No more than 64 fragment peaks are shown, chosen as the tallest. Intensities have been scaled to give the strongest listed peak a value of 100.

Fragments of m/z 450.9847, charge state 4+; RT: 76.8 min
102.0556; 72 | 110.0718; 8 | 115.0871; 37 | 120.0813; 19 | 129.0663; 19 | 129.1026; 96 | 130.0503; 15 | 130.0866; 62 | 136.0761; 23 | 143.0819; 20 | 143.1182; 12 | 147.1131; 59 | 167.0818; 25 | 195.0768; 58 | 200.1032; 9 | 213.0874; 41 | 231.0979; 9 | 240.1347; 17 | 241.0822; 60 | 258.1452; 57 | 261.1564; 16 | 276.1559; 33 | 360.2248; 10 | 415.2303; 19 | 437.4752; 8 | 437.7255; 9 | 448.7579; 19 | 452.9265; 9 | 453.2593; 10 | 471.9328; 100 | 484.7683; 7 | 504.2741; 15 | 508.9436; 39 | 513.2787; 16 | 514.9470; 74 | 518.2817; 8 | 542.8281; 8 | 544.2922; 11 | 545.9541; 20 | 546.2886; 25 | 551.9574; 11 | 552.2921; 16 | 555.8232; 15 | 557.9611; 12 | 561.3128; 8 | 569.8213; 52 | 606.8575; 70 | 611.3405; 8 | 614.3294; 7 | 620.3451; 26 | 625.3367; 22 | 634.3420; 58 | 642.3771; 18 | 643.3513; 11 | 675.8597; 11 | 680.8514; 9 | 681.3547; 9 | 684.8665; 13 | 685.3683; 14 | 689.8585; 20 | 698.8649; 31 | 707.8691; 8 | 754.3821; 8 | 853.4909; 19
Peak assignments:
471.9328 → y12^3
129.1026 → y1-18
514.9470 → y13^3
102.0556 → a1
130.0866 → y1-17
241.0822 → b2-18
147.1131 → y1
258.1452 → y2-18
276.1559 → y2
698.8649 → b12^2
689.8585 → b12-18^2
415.2303 → y10^3
557.9611 → y14^3
544.2922 → y9^2
453.2593 → y11^3 M+1
231.0979 → a2
452.9265 → y11^3
518.2817 → y4
754.3821 → b13-18^2
Assignment: EEEGLRAQVRDLEEK
Estimated confidence: firm
PTMs: none | Chemical formula: C74H125N23O29 | Theoretical neutral mass: 1799.9014 Da | Precursor mass error: +4.6 ppm | Source protein: Dynactin subunit 1 (DCTN1, Q14203)

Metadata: Organism: Homo sapiens. Sample details: method: Q Exactive, LC-MS/MS. Cleavage enzyme: trypsin. Precursors were fragmented using HCD.